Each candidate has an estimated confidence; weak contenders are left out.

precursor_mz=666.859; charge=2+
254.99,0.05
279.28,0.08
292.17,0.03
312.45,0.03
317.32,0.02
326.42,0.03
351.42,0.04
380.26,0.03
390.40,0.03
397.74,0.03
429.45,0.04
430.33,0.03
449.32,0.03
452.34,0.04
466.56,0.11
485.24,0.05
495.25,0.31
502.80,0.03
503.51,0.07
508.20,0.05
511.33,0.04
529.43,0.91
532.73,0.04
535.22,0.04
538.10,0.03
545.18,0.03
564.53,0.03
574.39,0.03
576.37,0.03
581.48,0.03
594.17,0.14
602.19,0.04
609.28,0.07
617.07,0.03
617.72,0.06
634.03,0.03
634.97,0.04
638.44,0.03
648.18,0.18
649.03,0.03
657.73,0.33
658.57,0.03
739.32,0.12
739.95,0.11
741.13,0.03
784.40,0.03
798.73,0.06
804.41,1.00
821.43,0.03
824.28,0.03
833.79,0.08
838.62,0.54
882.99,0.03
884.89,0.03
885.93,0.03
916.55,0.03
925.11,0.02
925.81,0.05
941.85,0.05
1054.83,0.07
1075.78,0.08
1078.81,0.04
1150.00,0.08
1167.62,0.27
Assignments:
* 279.28 = y2 +LM[+15.9949]
* 495.25 = y4 +SE
* 594.17 = y5 +V
* 804.41 = y7 +PI
* 1075.78 = y10 +TGL
* 529.43 = b5
* 739.32 = b7 +PI
* 838.62 = b8 +V
* 925.81 = b9 +S
* 1054.83 = b10 +E
* 1167.62 = b11 +L
* 576.37 = y5-H2O
* 511.33 = b5-H2O
* 1150.00 = b11-H2O
* 657.73 = prec-H2O^2
Candidate sequences:
1. KETGLPIVSELM[+15.9949] (99%)
Molecular formula: C58H101N13O20S
Theoretical neutral mass: 1331.7007 Da
Explained intensity: 65%
Cleavages seen: 7 of 11
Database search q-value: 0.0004
Protein's organism: Acetobacterium wieringae
Measured neutral mass: 1331.703 Da
Peptide ends: one end was not made by the enzyme

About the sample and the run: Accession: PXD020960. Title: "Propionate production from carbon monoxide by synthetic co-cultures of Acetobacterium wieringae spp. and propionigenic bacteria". Species in the dataset: Acetobacterium wieringae and Anaerotignum neopropionicum DSM 3847. Experimental condition: strain: Acetobacterium wieringae strain JM + Anaerotignum neopropionicum DSM 3847; material: cell pellet; treatment: carbon monoxide with 20 mM acetate; medium: basal medium with 1 mM formate, 0.1 g/L yeast extract, 20 mM acetate, CO/N2/CO2 (50:30:20) headspace; time: day 15; extract: SDS lysate, in-gel trypsin digest; fraction: gel slice 3. Digest: trypsin. Recorded with CID fragmentation (instrument: LTQ Orbitrap). Expect fragment mass errors of up to 0.5 m/z.